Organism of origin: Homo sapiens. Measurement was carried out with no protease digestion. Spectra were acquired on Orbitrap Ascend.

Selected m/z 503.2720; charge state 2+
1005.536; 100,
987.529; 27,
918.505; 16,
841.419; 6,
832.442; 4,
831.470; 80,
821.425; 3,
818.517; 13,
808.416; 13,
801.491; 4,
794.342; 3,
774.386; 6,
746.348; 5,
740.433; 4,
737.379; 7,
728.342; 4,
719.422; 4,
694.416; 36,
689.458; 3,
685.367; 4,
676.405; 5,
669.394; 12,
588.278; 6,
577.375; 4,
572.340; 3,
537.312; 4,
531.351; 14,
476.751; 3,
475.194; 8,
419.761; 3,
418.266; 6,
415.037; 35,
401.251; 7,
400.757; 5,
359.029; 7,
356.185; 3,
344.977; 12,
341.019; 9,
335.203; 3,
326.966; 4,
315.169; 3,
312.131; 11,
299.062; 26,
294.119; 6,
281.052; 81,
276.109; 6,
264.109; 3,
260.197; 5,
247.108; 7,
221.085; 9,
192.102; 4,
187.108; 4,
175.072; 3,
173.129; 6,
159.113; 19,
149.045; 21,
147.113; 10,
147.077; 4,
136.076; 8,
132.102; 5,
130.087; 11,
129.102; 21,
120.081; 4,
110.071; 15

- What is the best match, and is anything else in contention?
  SSHYLGTLK
Posterior probability: 0.99

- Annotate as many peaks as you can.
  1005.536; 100 parent,
987.529; 27 ?,
918.505; 16 y8,
841.419; 6 b8-H2O,
832.442; 4 ?,
831.470; 80 y7,
821.425; 3 ?,
818.517; 13 ?,
808.416; 13 ?,
801.491; 4 ?,
794.342; 3 ?,
774.386; 6 ?,
746.348; 5 b7,
740.433; 4 ?,
737.379; 7 ?,
728.342; 4 b7-H2O,
719.422; 4 ?,
694.416; 36 y6,
689.458; 3 ?,
685.367; 4 ?,
676.405; 5 y6-H2O,
669.394; 12 ?,
588.278; 6 b5,
577.375; 4 ?,
572.340; 3 ?,
537.312; 4 ?,
531.351; 14 y5,
476.751; 3 ?,
475.194; 8 b4,
419.761; 3 ?,
418.266; 6 y4,
415.037; 35 ?,
401.251; 7 ?,
400.757; 5 ?,
359.029; 7 ?,
356.185; 3 ?,
344.977; 12 ?,
341.019; 9 ?,
335.203; 3 ?,
326.966; 4 ?,
315.169; 3 ?,
312.131; 11 b3,
299.062; 26 ?,
294.119; 6 b3-H2O,
281.052; 81 ?,
276.109; 6 ?,
264.109; 3 ?,
260.197; 5 y2,
247.108; 7 ?,
221.085; 9 ?,
192.102; 4 ?,
187.108; 4 ?,
175.072; 3 b2,
173.129; 6 ?,
159.113; 19 ?,
149.045; 21 ?,
147.113; 10 y1,
147.077; 4 a2,
136.076; 8 immonium Y,
132.102; 5 ?,
130.087; 11 y1-NH3,
129.102; 21 y1-H2O,
120.081; 4 ?,
110.071; 15 immonium H

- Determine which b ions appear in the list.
  b2, b3, b4, b5 and b7.

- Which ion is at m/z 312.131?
  The peak at m/z 312.131 comes from b3, that is, the first 3 residues (SSH), charge 1+.

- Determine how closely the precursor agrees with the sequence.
  Referenced to the computed m/z of 503.2718, the error is +0.3 ppm.